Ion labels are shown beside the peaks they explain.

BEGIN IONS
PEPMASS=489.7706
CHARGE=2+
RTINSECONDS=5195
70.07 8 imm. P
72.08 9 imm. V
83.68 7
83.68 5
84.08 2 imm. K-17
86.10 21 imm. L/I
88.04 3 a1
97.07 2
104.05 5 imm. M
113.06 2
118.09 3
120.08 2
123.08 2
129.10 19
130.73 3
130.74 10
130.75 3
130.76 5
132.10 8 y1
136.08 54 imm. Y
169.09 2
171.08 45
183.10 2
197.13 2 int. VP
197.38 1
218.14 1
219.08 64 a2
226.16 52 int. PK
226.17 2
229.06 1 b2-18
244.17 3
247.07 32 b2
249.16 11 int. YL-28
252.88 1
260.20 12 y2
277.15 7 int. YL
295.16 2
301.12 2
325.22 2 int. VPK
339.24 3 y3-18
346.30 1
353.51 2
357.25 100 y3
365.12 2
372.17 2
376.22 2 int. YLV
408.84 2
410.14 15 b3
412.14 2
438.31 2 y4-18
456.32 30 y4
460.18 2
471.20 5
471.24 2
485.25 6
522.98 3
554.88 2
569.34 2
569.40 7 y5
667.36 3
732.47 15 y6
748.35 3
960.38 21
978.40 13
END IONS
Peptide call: DMYLVPKL, probability 0.99
Theoretical neutral mass: 977.5256 Da | Error: +1.1 ppm | Backbone bonds with an ion: 6 of 7 | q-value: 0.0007 | Protein: DNA-directed RNA polymerase III subunit RPC3 (POLR3C, Q9BUI4) | Position in protein: 186-193 | Precursor neutral mass: 977.527 Da | Residues whose order the peaks leave open: D1-M2

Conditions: Sample origin: Homo sapiens. About 98 million thawed leukemic blasts were snap-frozen. MHC class I peptides were immunopurified and analysed by label-free LC-MS/MS on a Q Exactive HF, mostly in two technical replicates per sample. Sample conditions: material: leukemic blasts; clinical group: acute myeloid leukemia; extract: MHC class I peptides. Proteolytic digestion was not part of the sample preparation. Spectra from Q Exactive HF.